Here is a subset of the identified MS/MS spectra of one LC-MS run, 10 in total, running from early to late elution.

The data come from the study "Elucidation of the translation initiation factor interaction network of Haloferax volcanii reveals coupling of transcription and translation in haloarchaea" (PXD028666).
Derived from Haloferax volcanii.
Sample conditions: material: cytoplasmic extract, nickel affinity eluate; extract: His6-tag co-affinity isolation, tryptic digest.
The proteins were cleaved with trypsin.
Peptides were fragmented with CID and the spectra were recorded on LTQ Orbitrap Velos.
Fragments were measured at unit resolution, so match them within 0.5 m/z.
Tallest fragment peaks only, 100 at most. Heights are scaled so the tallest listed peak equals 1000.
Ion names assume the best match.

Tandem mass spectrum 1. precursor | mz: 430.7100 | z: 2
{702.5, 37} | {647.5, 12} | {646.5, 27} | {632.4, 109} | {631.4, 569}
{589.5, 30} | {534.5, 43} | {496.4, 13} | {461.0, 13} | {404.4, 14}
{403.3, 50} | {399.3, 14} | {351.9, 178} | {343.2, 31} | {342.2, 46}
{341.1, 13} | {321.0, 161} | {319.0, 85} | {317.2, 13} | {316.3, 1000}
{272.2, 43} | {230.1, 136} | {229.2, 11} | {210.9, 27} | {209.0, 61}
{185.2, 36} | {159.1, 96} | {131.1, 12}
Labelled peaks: 316.3 y5++; 631.4 y5; 351.9 y6++; 230.1 b3; 632.4 y5 isotope; 159.1 b2; 403.3 y3; 272.2 y2; 534.5 y4; 702.5 y6; 589.5 b6; 404.4 y3 isotope
Putative peptide: TGAPMMPR
Conf.: near certain
Mass error: +1.2 ppm

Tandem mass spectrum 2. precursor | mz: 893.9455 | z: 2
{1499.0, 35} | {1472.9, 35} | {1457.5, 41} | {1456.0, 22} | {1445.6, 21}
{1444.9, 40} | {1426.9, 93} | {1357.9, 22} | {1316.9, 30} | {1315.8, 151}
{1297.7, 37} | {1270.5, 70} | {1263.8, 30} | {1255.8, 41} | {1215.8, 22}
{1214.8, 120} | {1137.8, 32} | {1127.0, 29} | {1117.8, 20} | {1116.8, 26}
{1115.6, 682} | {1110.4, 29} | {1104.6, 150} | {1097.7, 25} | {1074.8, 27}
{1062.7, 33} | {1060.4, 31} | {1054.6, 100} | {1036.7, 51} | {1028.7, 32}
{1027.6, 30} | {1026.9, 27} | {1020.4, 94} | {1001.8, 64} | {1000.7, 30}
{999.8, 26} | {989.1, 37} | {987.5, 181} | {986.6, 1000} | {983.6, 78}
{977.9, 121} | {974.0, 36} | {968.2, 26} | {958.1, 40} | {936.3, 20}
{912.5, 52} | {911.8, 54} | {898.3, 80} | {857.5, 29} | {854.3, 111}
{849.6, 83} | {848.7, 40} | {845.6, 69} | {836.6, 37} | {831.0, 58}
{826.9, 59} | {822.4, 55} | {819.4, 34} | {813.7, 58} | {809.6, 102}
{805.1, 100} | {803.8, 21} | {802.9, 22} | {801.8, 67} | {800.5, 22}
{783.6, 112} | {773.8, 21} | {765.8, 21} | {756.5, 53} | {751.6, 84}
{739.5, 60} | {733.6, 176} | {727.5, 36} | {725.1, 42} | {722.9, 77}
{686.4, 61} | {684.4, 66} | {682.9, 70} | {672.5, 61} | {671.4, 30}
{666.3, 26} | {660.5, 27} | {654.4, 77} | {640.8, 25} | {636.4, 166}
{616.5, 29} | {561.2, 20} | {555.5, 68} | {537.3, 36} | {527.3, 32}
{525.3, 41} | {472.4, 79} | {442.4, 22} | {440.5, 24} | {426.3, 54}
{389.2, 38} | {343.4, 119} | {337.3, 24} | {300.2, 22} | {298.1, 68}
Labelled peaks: 986.6 y10; 1115.6 y11; 987.5 y10 isotope; 733.6 y7; 1315.8 y13; 1214.8 y12; 343.4 b4; 783.6 b8-H2O; 1054.6 b11; 1426.9 y14-H2O; 898.3 b9; 472.4 b5; 654.4 b7-H2O; 672.5 b7; 1036.7 b11-H2O; 1444.9 y14; 389.2 y3; 1297.7 y13-H2O; 1137.8 b12-H2O; 1316.9 y13 isotope; 1116.8 y11 isotope; 1215.8 y12 isotope; 561.2 y5
Putative peptide: TAAVETVEPGVTAGDVDR
Conf.: near certain
Mass error: +1.1 ppm

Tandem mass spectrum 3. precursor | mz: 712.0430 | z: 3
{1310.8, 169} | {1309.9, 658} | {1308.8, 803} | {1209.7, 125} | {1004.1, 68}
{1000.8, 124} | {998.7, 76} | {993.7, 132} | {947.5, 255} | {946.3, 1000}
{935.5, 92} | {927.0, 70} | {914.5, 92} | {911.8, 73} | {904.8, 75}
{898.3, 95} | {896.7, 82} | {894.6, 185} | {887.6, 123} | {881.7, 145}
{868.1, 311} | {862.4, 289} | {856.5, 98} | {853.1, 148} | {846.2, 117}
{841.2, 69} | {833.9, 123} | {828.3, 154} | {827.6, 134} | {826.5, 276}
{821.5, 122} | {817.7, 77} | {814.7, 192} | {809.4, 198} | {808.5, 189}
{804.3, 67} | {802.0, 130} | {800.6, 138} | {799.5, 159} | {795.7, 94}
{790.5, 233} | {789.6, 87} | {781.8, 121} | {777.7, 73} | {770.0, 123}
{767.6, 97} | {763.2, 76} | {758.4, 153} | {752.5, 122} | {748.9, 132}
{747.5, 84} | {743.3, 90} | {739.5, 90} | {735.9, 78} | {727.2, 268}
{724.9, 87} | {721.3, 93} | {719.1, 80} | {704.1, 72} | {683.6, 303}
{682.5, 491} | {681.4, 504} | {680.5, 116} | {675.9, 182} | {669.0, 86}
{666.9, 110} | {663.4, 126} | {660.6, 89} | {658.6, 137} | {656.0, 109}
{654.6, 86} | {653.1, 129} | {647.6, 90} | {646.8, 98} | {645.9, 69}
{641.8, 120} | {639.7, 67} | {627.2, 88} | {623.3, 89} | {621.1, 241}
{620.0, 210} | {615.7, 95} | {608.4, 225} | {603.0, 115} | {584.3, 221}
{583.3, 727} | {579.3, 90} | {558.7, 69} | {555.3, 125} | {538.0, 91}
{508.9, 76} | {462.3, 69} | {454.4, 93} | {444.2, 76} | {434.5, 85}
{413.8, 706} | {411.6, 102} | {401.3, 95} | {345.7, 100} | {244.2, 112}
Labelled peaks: 946.3 b17++; 1308.8 b12; 413.8 y7++; 1309.9 b12 isotope; 826.5 y7; 727.2 y13++; 621.1 y11++; 808.5 y7-H2O; 894.6 b8; 881.7 b16++; 827.6 y7 isotope; 993.7 b9; 781.8 b14++; 846.2 b15++; 244.2 y2; 444.2 y4; 645.9 b12-H2O++
Putative peptide: ITVRPDPDVLSDPREAEPK
Conf.: very likely
Mass error: +0.3 ppm

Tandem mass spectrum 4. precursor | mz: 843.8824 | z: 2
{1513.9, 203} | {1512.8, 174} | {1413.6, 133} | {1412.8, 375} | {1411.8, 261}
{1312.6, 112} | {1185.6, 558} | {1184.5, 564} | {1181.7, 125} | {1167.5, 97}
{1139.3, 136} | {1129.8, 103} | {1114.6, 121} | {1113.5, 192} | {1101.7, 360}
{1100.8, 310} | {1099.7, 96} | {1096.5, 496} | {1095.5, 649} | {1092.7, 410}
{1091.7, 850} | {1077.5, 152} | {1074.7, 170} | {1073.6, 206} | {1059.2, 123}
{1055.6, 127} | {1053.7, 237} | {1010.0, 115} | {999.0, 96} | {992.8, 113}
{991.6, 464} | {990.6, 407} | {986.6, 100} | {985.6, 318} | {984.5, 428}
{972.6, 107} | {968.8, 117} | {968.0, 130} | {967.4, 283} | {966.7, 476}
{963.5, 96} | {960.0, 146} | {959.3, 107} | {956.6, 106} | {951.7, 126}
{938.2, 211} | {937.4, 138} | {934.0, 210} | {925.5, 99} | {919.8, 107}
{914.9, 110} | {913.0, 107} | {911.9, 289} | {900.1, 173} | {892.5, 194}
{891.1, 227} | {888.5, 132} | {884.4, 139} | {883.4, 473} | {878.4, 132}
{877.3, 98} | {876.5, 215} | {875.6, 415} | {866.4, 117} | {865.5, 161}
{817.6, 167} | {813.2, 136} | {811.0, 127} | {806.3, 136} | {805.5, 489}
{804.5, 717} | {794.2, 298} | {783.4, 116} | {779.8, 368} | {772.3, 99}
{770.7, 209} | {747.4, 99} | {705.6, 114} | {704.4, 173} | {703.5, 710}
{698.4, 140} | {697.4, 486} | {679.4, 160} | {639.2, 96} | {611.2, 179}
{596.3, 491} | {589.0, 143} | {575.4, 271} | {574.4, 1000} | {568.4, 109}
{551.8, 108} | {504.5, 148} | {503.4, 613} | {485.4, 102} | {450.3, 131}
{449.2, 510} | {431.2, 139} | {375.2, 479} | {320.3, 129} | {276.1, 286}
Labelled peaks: 574.4 y5; 1091.7 y10; 804.5 y7; 703.5 y6; 1095.5 b10-H2O; 503.4 y4; 1184.5 b11; 449.2 b4; 1096.5 b10-H2O isotope; 596.3 b5; 697.4 b6; 375.2 y3; 883.4 b8; 984.5 b9; 875.6 y8; 1092.7 y10 isotope; 990.6 y9; 779.8 y14++; 985.6 b9 isotope; 276.1 y2; 575.4 y5 isotope; 1411.8 b13; 876.5 y8 isotope; 1073.6 y10-H2O; 1513.9 b14 isotope; 1113.5 b10; 1512.8 b14; 704.4 y6 isotope; 1074.7 y10-H2O isotope; 679.4 b6-H2O; 504.5 y4 isotope; 698.4 b6 isotope; 431.2 b4-H2O; 884.4 b8 isotope; 450.3 b4 isotope; 1114.6 b10 isotope; 1312.6 b12; 568.4 a5; 972.6 y9-H2O; 485.4 y4-H2O
Putative peptide: [Acetyl]-SFDGFTDATEAQVTR
Conf.: near certain
Mass error: -1.8 ppm

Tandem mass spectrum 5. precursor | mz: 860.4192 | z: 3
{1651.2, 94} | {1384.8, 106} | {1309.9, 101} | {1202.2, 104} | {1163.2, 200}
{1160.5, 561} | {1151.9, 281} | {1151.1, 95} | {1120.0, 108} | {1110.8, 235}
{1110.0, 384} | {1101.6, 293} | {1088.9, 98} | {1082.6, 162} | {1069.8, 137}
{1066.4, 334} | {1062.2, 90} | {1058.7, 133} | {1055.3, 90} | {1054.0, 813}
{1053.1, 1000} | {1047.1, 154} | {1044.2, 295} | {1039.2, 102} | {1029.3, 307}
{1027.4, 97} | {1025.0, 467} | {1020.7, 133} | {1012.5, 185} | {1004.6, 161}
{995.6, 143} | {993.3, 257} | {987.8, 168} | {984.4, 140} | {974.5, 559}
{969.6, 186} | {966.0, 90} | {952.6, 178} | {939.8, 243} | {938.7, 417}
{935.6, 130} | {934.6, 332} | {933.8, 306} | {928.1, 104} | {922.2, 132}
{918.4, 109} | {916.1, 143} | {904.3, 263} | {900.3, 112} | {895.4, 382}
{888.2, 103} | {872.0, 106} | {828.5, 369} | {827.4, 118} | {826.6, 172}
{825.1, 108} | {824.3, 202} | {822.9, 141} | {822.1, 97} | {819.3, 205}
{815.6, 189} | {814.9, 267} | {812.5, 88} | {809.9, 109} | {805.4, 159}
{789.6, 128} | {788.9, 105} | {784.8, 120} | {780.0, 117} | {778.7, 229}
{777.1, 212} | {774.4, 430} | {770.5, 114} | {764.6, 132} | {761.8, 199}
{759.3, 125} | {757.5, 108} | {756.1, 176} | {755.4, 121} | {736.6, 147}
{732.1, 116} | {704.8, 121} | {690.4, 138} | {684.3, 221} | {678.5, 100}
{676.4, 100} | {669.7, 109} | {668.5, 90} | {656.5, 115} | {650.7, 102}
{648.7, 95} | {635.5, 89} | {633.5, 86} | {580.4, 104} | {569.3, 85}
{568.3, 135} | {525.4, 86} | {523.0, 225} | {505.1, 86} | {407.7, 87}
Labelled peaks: 1053.1 y21++; 1160.5 y23++; 1025.0 y20++; 938.7 y18++; 1110.0 y22++; 895.4 y17++; 1066.4 b21++; 1101.6 y10; 1012.5 b11-H2O; 952.6 b19++; 789.6 b16++ or y7; 676.4 y6; 633.5 b6
Putative peptide: M[Oxidation]ITLGTASAAPGEM[Oxidation]DVGRLEVGESR
Conf.: near certain
Mass error: -0.4 ppm

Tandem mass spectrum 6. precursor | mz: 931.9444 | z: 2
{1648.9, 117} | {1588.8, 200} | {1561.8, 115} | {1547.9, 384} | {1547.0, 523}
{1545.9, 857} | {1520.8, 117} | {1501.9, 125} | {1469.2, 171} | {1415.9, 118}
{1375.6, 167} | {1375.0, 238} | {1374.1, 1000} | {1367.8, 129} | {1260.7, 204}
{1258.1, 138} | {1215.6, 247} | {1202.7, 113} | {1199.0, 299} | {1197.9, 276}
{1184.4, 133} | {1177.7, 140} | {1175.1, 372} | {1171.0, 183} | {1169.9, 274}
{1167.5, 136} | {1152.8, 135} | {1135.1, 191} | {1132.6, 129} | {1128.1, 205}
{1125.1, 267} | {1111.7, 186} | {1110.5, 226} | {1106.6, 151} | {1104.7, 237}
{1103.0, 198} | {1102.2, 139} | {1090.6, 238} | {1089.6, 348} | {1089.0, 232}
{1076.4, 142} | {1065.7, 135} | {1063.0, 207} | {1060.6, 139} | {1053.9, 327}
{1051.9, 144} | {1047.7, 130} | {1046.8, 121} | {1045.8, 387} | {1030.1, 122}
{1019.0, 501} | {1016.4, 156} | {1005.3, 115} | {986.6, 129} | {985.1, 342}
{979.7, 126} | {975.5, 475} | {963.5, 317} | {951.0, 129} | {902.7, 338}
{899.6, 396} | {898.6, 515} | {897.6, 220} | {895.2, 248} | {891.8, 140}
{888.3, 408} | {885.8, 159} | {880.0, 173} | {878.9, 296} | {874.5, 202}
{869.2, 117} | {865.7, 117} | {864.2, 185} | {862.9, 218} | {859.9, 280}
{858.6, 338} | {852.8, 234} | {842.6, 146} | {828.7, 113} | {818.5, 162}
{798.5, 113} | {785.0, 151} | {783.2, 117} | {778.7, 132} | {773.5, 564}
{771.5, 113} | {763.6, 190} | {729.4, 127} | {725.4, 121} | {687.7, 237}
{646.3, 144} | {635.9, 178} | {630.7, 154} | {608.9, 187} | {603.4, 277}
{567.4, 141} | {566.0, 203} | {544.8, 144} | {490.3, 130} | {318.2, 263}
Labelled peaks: 1545.9 b14; 773.5 b14++; 1547.0 b14 isotope; 898.6 b8; 1045.8 b9; 603.4 y6; 318.2 y3; 1260.7 b11; 818.5 y8; 1177.7 y11; 490.3 y5; 1132.6 b10; 1046.8 b9 isotope; 771.5 a7
Putative peptide: LRTAEDLVM[Oxidation]SQLGDPDS
Conf.: very likely
Mass error: +0.8 ppm

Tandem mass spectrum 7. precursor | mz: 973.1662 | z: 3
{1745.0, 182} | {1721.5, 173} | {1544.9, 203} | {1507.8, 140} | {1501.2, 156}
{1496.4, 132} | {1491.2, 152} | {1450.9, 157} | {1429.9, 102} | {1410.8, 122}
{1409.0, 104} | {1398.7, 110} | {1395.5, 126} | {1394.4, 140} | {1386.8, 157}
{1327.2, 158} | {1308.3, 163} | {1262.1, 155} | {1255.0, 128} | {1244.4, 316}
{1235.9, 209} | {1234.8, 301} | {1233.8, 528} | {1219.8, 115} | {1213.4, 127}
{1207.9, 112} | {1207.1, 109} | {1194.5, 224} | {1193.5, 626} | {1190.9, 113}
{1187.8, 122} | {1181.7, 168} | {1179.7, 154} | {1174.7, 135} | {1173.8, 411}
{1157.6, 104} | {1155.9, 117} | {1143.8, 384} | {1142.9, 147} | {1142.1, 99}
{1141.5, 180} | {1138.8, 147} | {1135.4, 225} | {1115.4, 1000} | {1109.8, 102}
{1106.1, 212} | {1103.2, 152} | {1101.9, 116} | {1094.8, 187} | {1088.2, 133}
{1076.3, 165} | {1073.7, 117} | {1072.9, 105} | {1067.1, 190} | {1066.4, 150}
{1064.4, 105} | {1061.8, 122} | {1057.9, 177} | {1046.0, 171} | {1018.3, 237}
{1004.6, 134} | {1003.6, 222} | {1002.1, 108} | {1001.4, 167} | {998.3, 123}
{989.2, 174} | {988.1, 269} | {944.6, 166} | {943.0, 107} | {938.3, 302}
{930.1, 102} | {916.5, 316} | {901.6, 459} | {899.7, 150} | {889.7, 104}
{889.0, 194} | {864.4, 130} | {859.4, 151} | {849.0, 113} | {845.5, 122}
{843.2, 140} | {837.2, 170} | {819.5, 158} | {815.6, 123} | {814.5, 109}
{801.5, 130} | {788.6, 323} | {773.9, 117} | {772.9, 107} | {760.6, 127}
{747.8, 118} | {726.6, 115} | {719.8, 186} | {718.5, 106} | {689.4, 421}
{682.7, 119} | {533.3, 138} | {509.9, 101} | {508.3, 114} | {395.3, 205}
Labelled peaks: 1115.4 b21++; 1193.5 b23++; 1233.8 b11; 901.6 b17++; 689.4 y7; 1173.8 y12; 1143.8 b22++; 788.6 y8; 916.5 y9; 1234.8 b11 isotope; 1003.6 y10; 395.3 b3; 1544.9 b14; 1745.0 b16; 819.5 b7; 843.2 y17++; 533.3 y5; 1174.7 y12 isotope; 1004.6 y10 isotope; 801.5 b7-H2O; 508.3 b4; 772.9 b14++; 509.9 b9++
Putative peptide: [Acetyl]-SHQLPDVQASQPDVTVGLSQVGVTGVEK
Conf.: near certain
Mass error: -2.1 ppm

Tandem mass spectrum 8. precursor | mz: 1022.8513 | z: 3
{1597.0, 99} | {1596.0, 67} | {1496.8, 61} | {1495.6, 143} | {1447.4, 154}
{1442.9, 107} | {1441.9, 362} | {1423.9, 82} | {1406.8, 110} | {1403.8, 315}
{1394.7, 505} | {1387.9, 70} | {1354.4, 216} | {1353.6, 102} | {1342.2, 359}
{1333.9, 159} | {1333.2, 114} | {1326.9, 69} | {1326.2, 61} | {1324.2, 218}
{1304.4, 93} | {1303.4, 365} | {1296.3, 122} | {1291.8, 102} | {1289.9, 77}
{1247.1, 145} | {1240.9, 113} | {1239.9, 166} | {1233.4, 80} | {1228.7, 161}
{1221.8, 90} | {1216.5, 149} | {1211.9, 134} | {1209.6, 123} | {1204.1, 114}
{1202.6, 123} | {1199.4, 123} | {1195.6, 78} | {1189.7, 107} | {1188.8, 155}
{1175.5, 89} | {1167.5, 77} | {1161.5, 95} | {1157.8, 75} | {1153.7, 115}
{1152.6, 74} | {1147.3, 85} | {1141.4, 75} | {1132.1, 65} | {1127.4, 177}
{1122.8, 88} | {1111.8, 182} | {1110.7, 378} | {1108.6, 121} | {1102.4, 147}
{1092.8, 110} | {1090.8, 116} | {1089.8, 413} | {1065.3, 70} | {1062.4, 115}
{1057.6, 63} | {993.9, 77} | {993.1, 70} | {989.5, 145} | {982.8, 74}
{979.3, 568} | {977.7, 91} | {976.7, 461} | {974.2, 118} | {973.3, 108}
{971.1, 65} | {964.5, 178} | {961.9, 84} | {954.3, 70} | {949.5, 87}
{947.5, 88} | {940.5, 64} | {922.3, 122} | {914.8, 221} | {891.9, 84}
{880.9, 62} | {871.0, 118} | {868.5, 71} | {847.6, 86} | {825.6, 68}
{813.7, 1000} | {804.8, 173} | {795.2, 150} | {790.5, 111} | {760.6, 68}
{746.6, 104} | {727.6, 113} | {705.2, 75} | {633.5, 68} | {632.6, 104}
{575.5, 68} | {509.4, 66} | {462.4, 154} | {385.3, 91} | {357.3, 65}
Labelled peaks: 813.7 y16++; 979.3 y19++; 976.7 y9; 1089.8 y10; 1110.7 b11 or b22++; 1303.4 b26++; 1441.9 b14; 914.8 y18++; 1239.9 b12; 1188.8 y11; 462.4 y4; 1247.1 b25++; 989.5 b20++; 871.0 y17++; 1090.8 y10 isotope; 1240.9 b12 isotope; 1092.8 b11-H2O; 1189.7 y11 isotope; 1442.9 b14 isotope; 632.6 y6; 746.6 y7; 1161.5 b23++; 385.3 b4; 977.7 y9 isotope; 1221.8 b12-H2O; 847.6 y8; 1423.9 b14-H2O; 1326.9 b13; 575.5 y5; 1596.0 b16
Putative peptide: VSVVPTGEELVESDPGPGEVIETNGLTVSR
Conf.: very likely
Mass error: -2.7 ppm

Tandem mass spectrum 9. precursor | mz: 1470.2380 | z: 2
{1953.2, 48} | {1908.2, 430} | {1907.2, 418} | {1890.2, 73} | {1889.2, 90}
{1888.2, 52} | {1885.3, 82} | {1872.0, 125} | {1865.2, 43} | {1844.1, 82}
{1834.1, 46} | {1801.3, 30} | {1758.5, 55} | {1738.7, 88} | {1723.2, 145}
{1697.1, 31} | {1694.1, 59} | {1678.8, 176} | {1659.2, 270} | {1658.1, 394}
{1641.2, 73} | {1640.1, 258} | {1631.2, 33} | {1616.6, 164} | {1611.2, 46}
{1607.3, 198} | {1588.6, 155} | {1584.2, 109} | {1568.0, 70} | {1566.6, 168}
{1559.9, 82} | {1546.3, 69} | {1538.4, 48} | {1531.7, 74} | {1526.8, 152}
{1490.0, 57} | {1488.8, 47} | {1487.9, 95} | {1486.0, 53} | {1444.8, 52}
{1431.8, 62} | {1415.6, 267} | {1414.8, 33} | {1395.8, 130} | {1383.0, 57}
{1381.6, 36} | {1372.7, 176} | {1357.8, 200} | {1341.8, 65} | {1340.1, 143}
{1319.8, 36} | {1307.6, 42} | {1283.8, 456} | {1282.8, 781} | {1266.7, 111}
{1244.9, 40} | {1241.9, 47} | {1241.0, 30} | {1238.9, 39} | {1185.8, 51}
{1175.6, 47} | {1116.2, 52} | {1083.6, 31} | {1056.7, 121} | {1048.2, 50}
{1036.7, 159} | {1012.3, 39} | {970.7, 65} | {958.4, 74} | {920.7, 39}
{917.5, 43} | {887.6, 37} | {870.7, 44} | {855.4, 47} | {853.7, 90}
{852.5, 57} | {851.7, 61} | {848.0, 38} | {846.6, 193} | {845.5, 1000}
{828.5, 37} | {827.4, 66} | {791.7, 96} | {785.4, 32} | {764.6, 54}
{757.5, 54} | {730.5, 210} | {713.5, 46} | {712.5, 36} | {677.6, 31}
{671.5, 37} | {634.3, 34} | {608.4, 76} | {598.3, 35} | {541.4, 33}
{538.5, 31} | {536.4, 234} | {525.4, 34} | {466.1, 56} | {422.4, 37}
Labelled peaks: 845.5 y7; 1282.8 y11; 1283.8 y11 isotope; 1908.2 y17 isotope; 1907.2 y17; 1658.1 b16; 1659.2 b16 isotope; 1640.1 b16-H2O; 536.4 y4; 730.5 y6-H2O; 846.6 y7 isotope; 1372.7 b13; 1678.8 y15-H2O; 1526.8 b15-H2O; 1395.8 y12; 1487.9 b14; 1889.2 y17-H2O; 958.4 y8; 1641.2 b16-H2O isotope; 1890.2 y17-H2O isotope; 1568.0 y14; 827.4 y7-H2O; 1185.8 y10; 1488.8 b14 isotope; 870.7 b9; 634.3 y5-NH3; 1697.1 y15
Putative peptide: LIGTVTGEVYPIEDGIPNLLPPDMRDD
Conf.: very likely
Mass error: -0.7 ppm

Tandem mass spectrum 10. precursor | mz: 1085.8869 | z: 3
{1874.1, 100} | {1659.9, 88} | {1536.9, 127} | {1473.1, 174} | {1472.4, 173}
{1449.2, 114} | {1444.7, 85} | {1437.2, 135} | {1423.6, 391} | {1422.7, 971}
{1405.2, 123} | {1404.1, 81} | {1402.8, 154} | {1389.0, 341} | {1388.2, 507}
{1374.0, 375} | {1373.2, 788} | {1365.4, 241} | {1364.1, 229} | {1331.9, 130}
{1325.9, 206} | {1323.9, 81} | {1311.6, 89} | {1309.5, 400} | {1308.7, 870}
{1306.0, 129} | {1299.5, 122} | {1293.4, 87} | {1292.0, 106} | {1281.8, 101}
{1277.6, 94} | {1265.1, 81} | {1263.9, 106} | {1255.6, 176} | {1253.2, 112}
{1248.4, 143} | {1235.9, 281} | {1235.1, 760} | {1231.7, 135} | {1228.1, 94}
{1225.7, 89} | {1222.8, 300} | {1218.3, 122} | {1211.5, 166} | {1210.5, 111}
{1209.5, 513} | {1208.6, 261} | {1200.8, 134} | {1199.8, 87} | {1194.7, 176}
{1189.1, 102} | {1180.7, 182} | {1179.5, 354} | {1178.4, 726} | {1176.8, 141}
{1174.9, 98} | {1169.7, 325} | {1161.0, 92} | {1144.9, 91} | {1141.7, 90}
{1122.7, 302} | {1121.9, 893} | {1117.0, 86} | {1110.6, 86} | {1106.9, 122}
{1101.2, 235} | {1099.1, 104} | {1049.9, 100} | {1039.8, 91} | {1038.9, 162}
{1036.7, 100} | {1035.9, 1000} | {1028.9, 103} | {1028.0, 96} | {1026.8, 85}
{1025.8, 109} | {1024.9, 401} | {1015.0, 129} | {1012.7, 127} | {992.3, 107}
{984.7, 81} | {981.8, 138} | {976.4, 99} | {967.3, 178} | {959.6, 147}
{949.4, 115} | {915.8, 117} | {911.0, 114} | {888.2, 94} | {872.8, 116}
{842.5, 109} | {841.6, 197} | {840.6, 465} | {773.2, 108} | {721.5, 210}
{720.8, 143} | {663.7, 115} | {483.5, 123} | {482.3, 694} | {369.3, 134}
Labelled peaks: 1035.9 y17++; 1422.7 y24++; 1121.9 y19++; 1373.2 y23++; 1178.4 y20++; 482.3 y4; 840.6 y7; 1024.9 y26+++; 1169.7 y10; 1208.6 b21++; 1325.9 y11; 841.6 y7 isotope; 967.3 y16++; 981.8 y25+++; 369.3 y3; 483.5 y4 isotope; 915.8 y23+++; 872.8 y22+++; 663.7 y11++; 1199.8 b21-H2O++; 1323.9 b12
Putative peptide: ALEVVEFLLTAHLYTDDRTLDENDLPPR
Conf.: very likely
Mass error: -2.2 ppm